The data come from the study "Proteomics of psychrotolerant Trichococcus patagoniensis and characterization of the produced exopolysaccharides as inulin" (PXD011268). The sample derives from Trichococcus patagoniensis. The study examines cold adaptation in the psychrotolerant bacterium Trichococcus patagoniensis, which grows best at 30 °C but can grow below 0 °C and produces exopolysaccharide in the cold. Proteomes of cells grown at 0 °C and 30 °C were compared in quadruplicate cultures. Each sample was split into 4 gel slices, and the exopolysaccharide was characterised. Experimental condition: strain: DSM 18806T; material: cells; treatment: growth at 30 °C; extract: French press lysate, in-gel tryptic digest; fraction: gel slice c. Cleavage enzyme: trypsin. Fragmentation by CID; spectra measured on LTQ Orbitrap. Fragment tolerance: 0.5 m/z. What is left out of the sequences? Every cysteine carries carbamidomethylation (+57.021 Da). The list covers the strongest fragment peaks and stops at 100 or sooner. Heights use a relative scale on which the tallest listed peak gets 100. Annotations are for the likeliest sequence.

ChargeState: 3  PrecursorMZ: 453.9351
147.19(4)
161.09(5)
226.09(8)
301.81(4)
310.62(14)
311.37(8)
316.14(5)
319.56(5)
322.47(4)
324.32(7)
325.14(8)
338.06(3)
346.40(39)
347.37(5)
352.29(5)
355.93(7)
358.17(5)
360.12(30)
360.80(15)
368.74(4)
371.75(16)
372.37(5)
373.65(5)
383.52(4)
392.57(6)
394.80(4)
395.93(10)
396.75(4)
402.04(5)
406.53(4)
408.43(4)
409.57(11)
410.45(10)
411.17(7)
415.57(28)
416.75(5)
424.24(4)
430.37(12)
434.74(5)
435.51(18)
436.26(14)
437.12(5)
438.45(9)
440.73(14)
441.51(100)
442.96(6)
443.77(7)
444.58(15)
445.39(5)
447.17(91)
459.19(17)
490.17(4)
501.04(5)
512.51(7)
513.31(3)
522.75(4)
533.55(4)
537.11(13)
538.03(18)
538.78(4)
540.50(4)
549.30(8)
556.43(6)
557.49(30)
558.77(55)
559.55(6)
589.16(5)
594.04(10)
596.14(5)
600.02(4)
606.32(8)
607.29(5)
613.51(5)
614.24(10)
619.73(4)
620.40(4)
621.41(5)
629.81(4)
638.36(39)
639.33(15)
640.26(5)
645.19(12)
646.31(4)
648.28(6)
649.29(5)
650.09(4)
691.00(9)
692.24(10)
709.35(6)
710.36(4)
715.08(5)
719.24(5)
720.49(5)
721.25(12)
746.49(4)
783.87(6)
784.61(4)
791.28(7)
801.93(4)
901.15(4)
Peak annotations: y3 +AKK 346.40, y4 +I 459.19, y6 +SV 645.19, y7 +T 746.49, y8(2+) +I 430.37, y11(2+) +GAE 558.77, y12(3+) +K 415.57, b5 501.04, b6 +I 614.24, b2-H2O 226.09, y6 13C 646.31
Peptide: DKGAEITSVIAKK
Probability correct: 99%
PTMs: none | Calculated mass: 1358.7769 Da | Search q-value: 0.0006 | From protein: Galactose mutarotase-like enzyme (C8U37_10823, A0A2T5IKV4) | Observed mass: 1358.783 Da | Residues whose order the peaks leave open: G3-E5, S8-V9, A11-K13